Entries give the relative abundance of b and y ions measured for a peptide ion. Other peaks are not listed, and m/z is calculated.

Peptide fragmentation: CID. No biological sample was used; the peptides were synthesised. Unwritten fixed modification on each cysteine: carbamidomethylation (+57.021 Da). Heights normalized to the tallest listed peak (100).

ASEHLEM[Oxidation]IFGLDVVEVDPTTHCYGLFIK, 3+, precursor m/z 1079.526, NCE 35
x = 407.2653; RelativeIntensity = 10; ann = y3 | x = 425.1779; RelativeIntensity = 6; ann = b4 | x = 464.2157; RelativeIntensity = 2; ann = b8++ | x = 519.2655; RelativeIntensity = 10; ann = y8++ |
x = 520.3494; RelativeIntensity = 8; ann = y4 | x = 537.7499; RelativeIntensity = 8; ann = b9++ | x = 538.2620; RelativeIntensity = 27; ann = b5 | x = 566.2606; RelativeIntensity = 8; ann = b10++ |
x = 569.7893; RelativeIntensity = 8; ann = y9++ | x = 577.3708; RelativeIntensity = 12; ann = y5 | x = 622.8026; RelativeIntensity = 12; ann = b11++ | x = 667.3046; RelativeIntensity = 16; ann = b6 |
x = 668.8395; RelativeIntensity = 100; ann = y11++ | x = 680.3161; RelativeIntensity = 10; ann = b12++ | x = 726.3530; RelativeIntensity = 8; ann = y12++ | x = 729.8503; RelativeIntensity = 10; ann = b13++ |
x = 740.4341; RelativeIntensity = 6; ann = y6 | x = 775.8872; RelativeIntensity = 22; ann = y13++ | x = 779.3845; RelativeIntensity = 14; ann = b14++ | x = 814.3400; RelativeIntensity = 18; ann = b7 |
x = 840.4085; RelativeIntensity = 14; ann = y14++ | x = 843.9058; RelativeIntensity = 8; ann = b15++ | x = 889.9427; RelativeIntensity = 18; ann = y15++ | x = 893.4400; RelativeIntensity = 14; ann = b16++ |
x = 900.4648; RelativeIntensity = 22; ann = y7 | x = 927.4241; RelativeIntensity = 31; ann = b8 | x = 939.4769; RelativeIntensity = 12; ann = y16++ | x = 950.9535; RelativeIntensity = 18; ann = b17++ |
x = 996.9904; RelativeIntensity = 22; ann = y17++ | x = 999.4799; RelativeIntensity = 10; ann = b18++ | x = 1037.5237; RelativeIntensity = 27; ann = y8 | x = 1050.0037; RelativeIntensity = 18; ann = b19++ |
x = 1053.5325; RelativeIntensity = 10; ann = y18++ | x = 1082.0432; RelativeIntensity = 8; ann = y19++ | x = 1100.5276; RelativeIntensity = 6; ann = b20++ | x = 1131.5139; RelativeIntensity = 22; ann = b10 |
x = 1138.5714; RelativeIntensity = 18; ann = y9 | x = 1155.5774; RelativeIntensity = 57; ann = y20++ | x = 1169.0570; RelativeIntensity = 2; ann = b21++ | x = 1212.1194; RelativeIntensity = 14; ann = y21++ |
x = 1239.6190; RelativeIntensity = 14; ann = y10 | x = 1244.5980; RelativeIntensity = 31; ann = b11 | x = 1249.0724; RelativeIntensity = 4; ann = b22++ | x = 1285.6371; RelativeIntensity = 29; ann = y22++ |
x = 1330.6040; RelativeIntensity = 16; ann = b23++ | x = 1336.6719; RelativeIntensity = 67; ann = y11 | x = 1350.1584; RelativeIntensity = 71; ann = y23++ | x = 1359.6249; RelativeIntensity = 41; ann = b12 |
x = 1406.7004; RelativeIntensity = 31; ann = y24++ | x = 1415.6567; RelativeIntensity = 39; ann = b25++ | x = 1451.6987; RelativeIntensity = 53; ann = y12 | x = 1458.6934; RelativeIntensity = 14; ann = b13 |
x = 1475.2299; RelativeIntensity = 10; ann = y25++ | x = 1489.1909; RelativeIntensity = 10; ann = b26++ | x = 1539.7512; RelativeIntensity = 4; ann = y26++ | x = 1545.7330; RelativeIntensity = 27; ann = b27++ |
x = 1550.7672; RelativeIntensity = 18; ann = y13 | x = 1557.7617; RelativeIntensity = 12; ann = b14 | x = 1583.2672; RelativeIntensity = 2; ann = y27++ | x = 1679.8098; RelativeIntensity = 14; ann = y14 |
x = 1686.8043; RelativeIntensity = 8; ann = b15 | x = 1778.8782; RelativeIntensity = 4; ann = y15 | x = 1785.8728; RelativeIntensity = 6; ann = b16 | x = 1900.8997; RelativeIntensity = 18; ann = b17

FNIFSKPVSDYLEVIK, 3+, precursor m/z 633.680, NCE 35
x = 244.6576; RelativeIntensity = 3; ann = y4++ | x = 262.1186; RelativeIntensity = 20; ann = b2 | x = 375.2027; RelativeIntensity = 9; ann = b3 | x = 483.7608; RelativeIntensity = 2; ann = y8++ |
x = 488.3079; RelativeIntensity = 2; ann = y4 | x = 522.2711; RelativeIntensity = 2; ann = b4 | x = 568.2928; RelativeIntensity = 2; ann = b10++ | x = 581.8214; RelativeIntensity = 5; ann = y10++ |
x = 601.3920; RelativeIntensity = 4; ann = y5 | x = 609.3031; RelativeIntensity = 2; ann = b5 | x = 645.8688; RelativeIntensity = 6; ann = y11++ | x = 689.3848; RelativeIntensity = 32; ann = y12++ |
x = 737.3981; RelativeIntensity = 1; ann = b6 | x = 762.9191; RelativeIntensity = 100; ann = y13++ | x = 764.4553; RelativeIntensity = 17; ann = y6 | x = 819.4611; RelativeIntensity = 78; ann = y14++ |
x = 820.4219; RelativeIntensity = 11; ann = b14++ | x = 876.9640; RelativeIntensity = 7; ann = b15++ | x = 879.4822; RelativeIntensity = 2; ann = y7 | x = 933.5193; RelativeIntensity = 1; ann = b8 |
x = 966.5142; RelativeIntensity = 3; ann = y8 | x = 1162.6354; RelativeIntensity = 3; ann = y10

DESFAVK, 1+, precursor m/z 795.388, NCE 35
x = 245.0768; RelativeIntensity = 8; ann = b2 | x = 246.1812; RelativeIntensity = 9; ann = y2 | x = 317.2183; RelativeIntensity = 24; ann = y3 | x = 332.1089; RelativeIntensity = 15; ann = b3 |
x = 464.2867; RelativeIntensity = 11; ann = y4 | x = 479.1772; RelativeIntensity = 13; ann = b4 | x = 550.2144; RelativeIntensity = 83; ann = b5 | x = 551.3188; RelativeIntensity = 87; ann = y5 |
x = 649.2828; RelativeIntensity = 31; ann = b6 | x = 680.3614; RelativeIntensity = 100; ann = y6

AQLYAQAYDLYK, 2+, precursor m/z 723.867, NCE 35
x = 310.1761; RelativeIntensity = 10; ann = y2 | x = 313.1870; RelativeIntensity = 36; ann = b3 | x = 423.2602; RelativeIntensity = 9; ann = y3 | x = 476.2504; RelativeIntensity = 19; ann = b4 |
x = 538.2871; RelativeIntensity = 34; ann = y4 | x = 547.2875; RelativeIntensity = 26; ann = b5 | x = 624.3190; RelativeIntensity = 25; ann = y10++ | x = 675.3461; RelativeIntensity = 20; ann = b6 |
x = 688.3483; RelativeIntensity = 5; ann = y11++ | x = 701.3505; RelativeIntensity = 38; ann = y5 | x = 746.3832; RelativeIntensity = 14; ann = b7 | x = 772.3876; RelativeIntensity = 46; ann = y6 |
x = 900.4462; RelativeIntensity = 58; ann = y7 | x = 909.4465; RelativeIntensity = 17; ann = b8 | x = 971.4833; RelativeIntensity = 95; ann = y8 | x = 1024.4734; RelativeIntensity = 8; ann = b9 |
x = 1134.5466; RelativeIntensity = 100; ann = y9 | x = 1137.5575; RelativeIntensity = 13; ann = b10 | x = 1247.6306; RelativeIntensity = 83; ann = y10 | x = 1300.6208; RelativeIntensity = 19; ann = b11

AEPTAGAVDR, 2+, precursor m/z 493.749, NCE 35
x = 201.0870; RelativeIntensity = 4; ann = b2 | x = 393.7089; RelativeIntensity = 100; ann = y8++ | x = 470.2245; RelativeIntensity = 3; ann = b5 | x = 517.2729; RelativeIntensity = 4; ann = y5 |
x = 588.3100; RelativeIntensity = 2; ann = y6 | x = 786.4105; RelativeIntensity = 16; ann = y8

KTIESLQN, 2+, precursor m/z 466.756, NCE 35
x = 133.0608; RelativeIntensity = 7; ann = y1 | x = 230.1499; RelativeIntensity = 6; ann = b2 | x = 261.1194; RelativeIntensity = 21; ann = y2 | x = 336.7000; RelativeIntensity = 3; ann = b6++ |
x = 343.2340; RelativeIntensity = 13; ann = b3 | x = 374.2034; RelativeIntensity = 16; ann = y3 | x = 400.7292; RelativeIntensity = 12; ann = b7++ | x = 461.2354; RelativeIntensity = 9; ann = y4 |
x = 472.2766; RelativeIntensity = 11; ann = b4 | x = 559.3086; RelativeIntensity = 13; ann = b5 | x = 590.2780; RelativeIntensity = 17; ann = y5 | x = 672.3926; RelativeIntensity = 31; ann = b6 |
x = 703.3621; RelativeIntensity = 6; ann = y6 | x = 800.4512; RelativeIntensity = 100; ann = b7 | x = 804.4098; RelativeIntensity = 22; ann = y7

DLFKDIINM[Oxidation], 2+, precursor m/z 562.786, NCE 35
x = 166.0532; RelativeIntensity = 17; ann = y1 | x = 229.1183; RelativeIntensity = 17; ann = b2 | x = 252.6445; RelativeIntensity = 13; ann = b4++ | x = 280.0962; RelativeIntensity = 57; ann = y2 |
x = 376.1867; RelativeIntensity = 39; ann = b3 | x = 393.1802; RelativeIntensity = 22; ann = y3 | x = 423.2420; RelativeIntensity = 9; ann = b7++ | x = 448.7310; RelativeIntensity = 30; ann = y7++ |
x = 480.2635; RelativeIntensity = 48; ann = b8++ | x = 504.2816; RelativeIntensity = 22; ann = b4 | x = 505.2730; RelativeIntensity = 26; ann = y8++ | x = 506.2643; RelativeIntensity = 35; ann = y4 |
x = 621.2913; RelativeIntensity = 13; ann = y5 | x = 732.3926; RelativeIntensity = 35; ann = b6 | x = 749.3862; RelativeIntensity = 30; ann = y6 | x = 845.4767; RelativeIntensity = 100; ann = b7 |
x = 896.4546; RelativeIntensity = 39; ann = y7 | x = 959.5197; RelativeIntensity = 61; ann = b8

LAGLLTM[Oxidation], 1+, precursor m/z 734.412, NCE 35
x = 242.1499; RelativeIntensity = 14; ann = b3 | x = 267.1009; RelativeIntensity = 58; ann = y2 | x = 355.2340; RelativeIntensity = 59; ann = b4 | x = 380.1850; RelativeIntensity = 68; ann = y3 |
x = 468.3181; RelativeIntensity = 100; ann = b5 | x = 493.2690; RelativeIntensity = 13; ann = y4 | x = 550.2905; RelativeIntensity = 57; ann = y5 | x = 569.3657; RelativeIntensity = 85; ann = b6 |
x = 621.3276; RelativeIntensity = 12; ann = y6

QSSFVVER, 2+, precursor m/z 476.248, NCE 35
x = 175.1190; RelativeIntensity = 10; ann = y1 | x = 216.0979; RelativeIntensity = 5; ann = b2 | x = 304.1616; RelativeIntensity = 50; ann = y2 | x = 368.7030; RelativeIntensity = 5; ann = y6++ |
x = 403.2299; RelativeIntensity = 100; ann = y3 | x = 450.1983; RelativeIntensity = 10; ann = b4 | x = 502.2984; RelativeIntensity = 50; ann = y4 | x = 649.3668; RelativeIntensity = 10; ann = y5 |
x = 736.3988; RelativeIntensity = 15; ann = y6

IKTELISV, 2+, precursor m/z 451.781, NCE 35
x = 205.1183; RelativeIntensity = 62; ann = y2 | x = 242.1863; RelativeIntensity = 11; ann = b2 | x = 318.2024; RelativeIntensity = 11; ann = y3 | x = 343.2340; RelativeIntensity = 4; ann = b3 |
x = 349.7260; RelativeIntensity = 6; ann = b6++ | x = 393.2420; RelativeIntensity = 40; ann = b7++ | x = 395.2395; RelativeIntensity = 21; ann = y7++ | x = 431.2864; RelativeIntensity = 10; ann = y4 |
x = 472.2766; RelativeIntensity = 9; ann = b4 | x = 560.3290; RelativeIntensity = 2; ann = y5 | x = 585.3607; RelativeIntensity = 19; ann = b5 | x = 661.3767; RelativeIntensity = 19; ann = y6 |
x = 698.4447; RelativeIntensity = 100; ann = b6 | x = 785.4767; RelativeIntensity = 31; ann = b7 | x = 789.4716; RelativeIntensity = 6; ann = y7

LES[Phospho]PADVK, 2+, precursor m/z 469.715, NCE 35
x = 147.1128; RelativeIntensity = 6; ann = y1 | x = 243.1339; RelativeIntensity = 21; ann = b2 | x = 246.1812; RelativeIntensity = 43; ann = y2 | x = 348.6518; RelativeIntensity = 5; ann = y6++ |
x = 361.2082; RelativeIntensity = 5; ann = y3 | x = 410.1323; RelativeIntensity = 12; ann = b3 | x = 413.1731; RelativeIntensity = 7; ann = y7++ | x = 432.2453; RelativeIntensity = 6; ann = y4 |
x = 507.1851; RelativeIntensity = 2; ann = b4 | x = 529.2980; RelativeIntensity = 20; ann = y5 | x = 578.2222; RelativeIntensity = 2; ann = b5 | x = 693.2491; RelativeIntensity = 43; ann = b6 |
x = 696.2964; RelativeIntensity = 100; ann = y6 | x = 792.3175; RelativeIntensity = 7; ann = b7 | x = 825.3390; RelativeIntensity = 4; ann = y7

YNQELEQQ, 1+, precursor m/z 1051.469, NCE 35
x = 404.1776; RelativeIntensity = 5; ann = y3 | x = 406.1721; RelativeIntensity = 1; ann = b3 | x = 517.2617; RelativeIntensity = 17; ann = y4 | x = 535.2147; RelativeIntensity = 14; ann = b4 |
x = 646.3043; RelativeIntensity = 28; ann = y5 | x = 648.2988; RelativeIntensity = 27; ann = b5 | x = 774.3629; RelativeIntensity = 24; ann = y6 | x = 777.3414; RelativeIntensity = 66; ann = b6 |
x = 888.4058; RelativeIntensity = 58; ann = y7 | x = 905.4000; RelativeIntensity = 100; ann = b7

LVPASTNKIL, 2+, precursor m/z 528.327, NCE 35
x = 213.1598; RelativeIntensity = 4; ann = b2 | x = 245.1860; RelativeIntensity = 6; ann = y2 | x = 310.2125; RelativeIntensity = 15; ann = b3 | x = 373.2809; RelativeIntensity = 4; ann = y3 |
x = 381.2496; RelativeIntensity = 12; ann = b4 | x = 406.2372; RelativeIntensity = 24; ann = b8++ | x = 422.2504; RelativeIntensity = 4; ann = y8++ | x = 462.7793; RelativeIntensity = 100; ann = b9++ |
x = 468.2816; RelativeIntensity = 10; ann = b5 | x = 471.7846; RelativeIntensity = 12; ann = y9++ | x = 487.3239; RelativeIntensity = 4; ann = y4 | x = 569.3293; RelativeIntensity = 3; ann = b6 |
x = 588.3715; RelativeIntensity = 6; ann = y5 | x = 675.4036; RelativeIntensity = 18; ann = y6 | x = 683.3723; RelativeIntensity = 8; ann = b7 | x = 746.4407; RelativeIntensity = 27; ann = y7 |
x = 811.4672; RelativeIntensity = 60; ann = b8 | x = 843.4935; RelativeIntensity = 19; ann = y8 | x = 924.5513; RelativeIntensity = 20; ann = b9 | x = 942.5618; RelativeIntensity = 3; ann = y9

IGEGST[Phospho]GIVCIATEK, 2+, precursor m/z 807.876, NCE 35
x = 276.1554; RelativeIntensity = 7; ann = y2 | x = 300.1554; RelativeIntensity = 5; ann = b3 | x = 357.1768; RelativeIntensity = 15; ann = b4 | x = 377.2031; RelativeIntensity = 21; ann = y3 |
x = 410.7153; RelativeIntensity = 10; ann = y7++ | x = 444.2089; RelativeIntensity = 5; ann = b5 | x = 448.2402; RelativeIntensity = 32; ann = y4 | x = 467.2573; RelativeIntensity = 7; ann = y8++ |
x = 495.7681; RelativeIntensity = 3; ann = y9++ | x = 561.3243; RelativeIntensity = 22; ann = y5 | x = 586.2751; RelativeIntensity = 5; ann = y10++ | x = 625.2229; RelativeIntensity = 12; ann = b6 |
x = 629.7911; RelativeIntensity = 4; ann = y11++ | x = 658.3018; RelativeIntensity = 11; ann = y12++ | x = 682.2444; RelativeIntensity = 8; ann = b7 | x = 721.3549; RelativeIntensity = 91; ann = y6 |
x = 722.8231; RelativeIntensity = 48; ann = y13++ | x = 751.3339; RelativeIntensity = 43; ann = y14++ | x = 795.3284; RelativeIntensity = 17; ann = b8 | x = 820.4233; RelativeIntensity = 100; ann = y7 |
x = 894.3969; RelativeIntensity = 18; ann = b9 | x = 933.5074; RelativeIntensity = 12; ann = y8 | x = 990.5289; RelativeIntensity = 45; ann = y9 | x = 1054.4275; RelativeIntensity = 5; ann = b10 |
x = 1167.5116; RelativeIntensity = 11; ann = b11 | x = 1171.5428; RelativeIntensity = 46; ann = y10 | x = 1238.5487; RelativeIntensity = 9; ann = b12 | x = 1258.5748; RelativeIntensity = 8; ann = y11 |
x = 1315.5963; RelativeIntensity = 9; ann = y12 | x = 1339.5963; RelativeIntensity = 4; ann = b13 | x = 1468.6389; RelativeIntensity = 6; ann = b14